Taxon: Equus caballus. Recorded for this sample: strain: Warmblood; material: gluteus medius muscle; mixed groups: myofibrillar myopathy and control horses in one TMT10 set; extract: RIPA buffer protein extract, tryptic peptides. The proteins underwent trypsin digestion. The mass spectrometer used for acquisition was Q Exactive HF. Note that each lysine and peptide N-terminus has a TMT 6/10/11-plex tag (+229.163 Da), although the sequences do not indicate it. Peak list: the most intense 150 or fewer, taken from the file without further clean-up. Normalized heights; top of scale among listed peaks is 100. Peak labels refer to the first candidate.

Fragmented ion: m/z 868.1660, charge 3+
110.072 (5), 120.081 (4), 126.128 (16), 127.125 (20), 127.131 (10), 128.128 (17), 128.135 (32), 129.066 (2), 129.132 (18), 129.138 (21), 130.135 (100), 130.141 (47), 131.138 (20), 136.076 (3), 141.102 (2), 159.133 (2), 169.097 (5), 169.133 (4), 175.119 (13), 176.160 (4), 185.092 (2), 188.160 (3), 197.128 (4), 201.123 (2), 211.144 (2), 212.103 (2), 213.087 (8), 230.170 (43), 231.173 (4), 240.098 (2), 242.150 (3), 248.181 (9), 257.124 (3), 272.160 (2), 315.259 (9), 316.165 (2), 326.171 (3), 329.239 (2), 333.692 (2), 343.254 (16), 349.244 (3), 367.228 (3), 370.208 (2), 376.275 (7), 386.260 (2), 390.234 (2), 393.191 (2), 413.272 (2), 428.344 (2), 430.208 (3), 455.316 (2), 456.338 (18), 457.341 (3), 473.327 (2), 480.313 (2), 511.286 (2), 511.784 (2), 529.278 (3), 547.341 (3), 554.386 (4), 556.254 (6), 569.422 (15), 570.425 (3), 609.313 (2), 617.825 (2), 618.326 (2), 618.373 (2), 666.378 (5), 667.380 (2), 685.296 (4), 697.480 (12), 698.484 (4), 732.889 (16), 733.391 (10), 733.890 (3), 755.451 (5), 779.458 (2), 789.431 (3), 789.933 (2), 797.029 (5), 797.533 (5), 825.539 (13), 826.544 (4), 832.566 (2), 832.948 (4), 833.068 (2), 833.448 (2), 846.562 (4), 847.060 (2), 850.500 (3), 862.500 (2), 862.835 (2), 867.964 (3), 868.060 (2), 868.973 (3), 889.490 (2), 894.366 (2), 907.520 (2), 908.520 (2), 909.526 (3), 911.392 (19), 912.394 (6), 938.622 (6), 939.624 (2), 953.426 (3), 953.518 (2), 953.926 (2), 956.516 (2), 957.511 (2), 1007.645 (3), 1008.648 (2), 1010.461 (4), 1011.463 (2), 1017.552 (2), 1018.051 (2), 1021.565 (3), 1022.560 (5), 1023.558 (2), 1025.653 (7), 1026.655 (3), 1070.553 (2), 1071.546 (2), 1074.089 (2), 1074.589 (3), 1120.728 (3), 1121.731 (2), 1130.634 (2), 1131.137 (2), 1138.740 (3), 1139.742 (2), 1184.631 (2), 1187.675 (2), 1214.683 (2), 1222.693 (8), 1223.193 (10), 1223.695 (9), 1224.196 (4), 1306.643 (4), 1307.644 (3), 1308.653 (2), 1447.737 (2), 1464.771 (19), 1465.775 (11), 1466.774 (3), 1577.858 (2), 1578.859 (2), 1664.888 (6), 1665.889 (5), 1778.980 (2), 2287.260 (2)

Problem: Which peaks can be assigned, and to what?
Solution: reporter = 126.128 | reporter = 127.125 | reporter = 127.131 | reporter = 128.128 | reporter = 128.135 | reporter = 129.132 | reporter = 129.138 | reporter = 130.135 | reporter = 130.141 | reporter = 131.138 | immonium Y = 136.076 | int VP-28 = 169.133 | y1 = 175.119 | int VP = 197.128 | int IS = 201.123 | int LP = 211.144 | whole tag = 230.170 | whole tag isotope = 231.173 | int LQ = 242.150 | int QQ = 257.124 | a1 = 315.259 | int VPE = 326.171 | b1 = 343.254 | int LQQ = 370.208 | y3 = 393.191 | a2 = 428.344 | int PK = 455.316 | b2 = 456.338 | b2 isotope = 457.341 | int PKV = 554.386 | y4 = 556.254 | b3 = 569.422 | b3 isotope = 570.425 | y5 = 685.296 | b4 = 697.480 | b4 isotope = 698.484 | y10^2+ = 732.889 | y10^2+ isotope = 733.391 | y10^2+ 2nd isotope = 733.890 | y11^2+ = 789.431 | y11^2+ isotope = 789.933 | b10^2+ = 797.029 | a5 = 797.533 | b5 = 825.539 | b5 isotope = 826.544 | y12^2+ = 832.948 | y12^2+ isotope = 833.448 | b11^2+ = 846.562 | b11^2+ isotope = 847.060 | y13^2+ = 889.490 | y7-17 = 894.366 | int PKVPEE = 909.526 | y7 = 911.392 | y7 isotope = 912.394 | b6 = 938.622 | b6 isotope = 939.624 | y14^2+ = 953.518 | b7-18 = 1007.645 | b7-18 isotope = 1008.648 | y8 = 1010.461 | y8 isotope = 1011.463 | y15^2+ = 1017.552 | y15^2+ isotope = 1018.051 | b7 = 1025.653 | b7 isotope = 1026.655 | y16^2+ = 1074.089 | y16^2+ isotope = 1074.589 | b8-18 = 1120.728 | b8-18 isotope = 1121.731 | y17^2+ = 1130.634 | y17^2+ isotope = 1131.137 | b8 = 1138.740 | b8 isotope = 1139.742 | y10-17 = 1447.737 | y10 = 1464.771 | y10 isotope = 1465.775 | y10 2nd isotope = 1466.774 | y11 = 1577.858 | y11 isotope = 1578.859 | y12 = 1664.888 | y12 isotope = 1665.889

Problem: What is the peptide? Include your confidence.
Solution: {"LLLQQISLPKVPEEYSMR": "99%"}

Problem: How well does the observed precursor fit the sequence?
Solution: Taking 868.1729 as the calculated m/z, the error equals -8.0 ppm.

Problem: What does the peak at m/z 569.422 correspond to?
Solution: The peak at m/z 569.422 is assigned to b3, which represents the first 3 residues (LLL), charge 1+.